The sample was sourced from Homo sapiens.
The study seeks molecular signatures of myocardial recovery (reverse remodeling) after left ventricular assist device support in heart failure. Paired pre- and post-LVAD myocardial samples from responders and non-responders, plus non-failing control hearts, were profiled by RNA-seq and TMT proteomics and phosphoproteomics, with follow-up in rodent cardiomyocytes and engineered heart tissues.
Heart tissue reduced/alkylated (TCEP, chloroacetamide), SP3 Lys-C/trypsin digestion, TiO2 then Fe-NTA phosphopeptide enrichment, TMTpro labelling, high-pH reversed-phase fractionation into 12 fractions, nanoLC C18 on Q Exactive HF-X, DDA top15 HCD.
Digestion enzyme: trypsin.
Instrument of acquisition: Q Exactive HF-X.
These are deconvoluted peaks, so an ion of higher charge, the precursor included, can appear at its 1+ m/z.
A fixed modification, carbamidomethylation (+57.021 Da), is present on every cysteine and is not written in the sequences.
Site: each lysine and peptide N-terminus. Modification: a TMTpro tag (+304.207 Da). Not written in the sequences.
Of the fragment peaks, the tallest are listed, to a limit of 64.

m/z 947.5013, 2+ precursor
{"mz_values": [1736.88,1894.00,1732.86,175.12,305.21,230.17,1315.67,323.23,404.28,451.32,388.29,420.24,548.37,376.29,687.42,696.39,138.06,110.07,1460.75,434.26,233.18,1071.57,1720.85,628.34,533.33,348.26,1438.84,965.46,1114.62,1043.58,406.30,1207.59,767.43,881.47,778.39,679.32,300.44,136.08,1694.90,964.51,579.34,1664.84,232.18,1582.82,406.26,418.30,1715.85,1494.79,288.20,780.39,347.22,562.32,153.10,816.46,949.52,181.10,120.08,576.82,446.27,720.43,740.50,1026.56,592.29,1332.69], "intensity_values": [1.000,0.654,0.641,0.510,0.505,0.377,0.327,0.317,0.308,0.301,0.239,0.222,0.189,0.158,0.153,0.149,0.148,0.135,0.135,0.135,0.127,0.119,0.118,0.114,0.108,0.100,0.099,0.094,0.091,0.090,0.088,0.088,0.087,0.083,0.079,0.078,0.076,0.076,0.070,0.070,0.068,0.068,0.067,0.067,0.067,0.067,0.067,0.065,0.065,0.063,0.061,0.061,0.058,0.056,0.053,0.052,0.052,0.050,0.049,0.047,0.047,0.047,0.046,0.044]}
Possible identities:
* EQW[Dioxidation]ANLEQLSAIR 90%
Modifications: dioxidation on W3
Bonds covered: 10 of 12
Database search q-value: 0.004
Species: Homo sapiens
Neutral mass: 1892.988 Da
Residues the ladder does not order: Q8-L9, S10-A11
Peak annotations: 175.12 [y1+], 288.20 [y2+], 305.21 [intact tag], 406.26 [a1+], 434.26 [b1+], 446.27 [y4+], 562.32 [b2+], 687.42 [y6+], 780.39 [b3+], 816.46 [y7+], 965.46 [b5+], 1026.56 [y9-NH3+], 1043.58 [y9+], 1114.62 [y10+], 1207.59 [b7+], 1315.67 [y11-NH3+], 1332.69 [y11+], 1460.75 [y12+], 1894.00 [p+]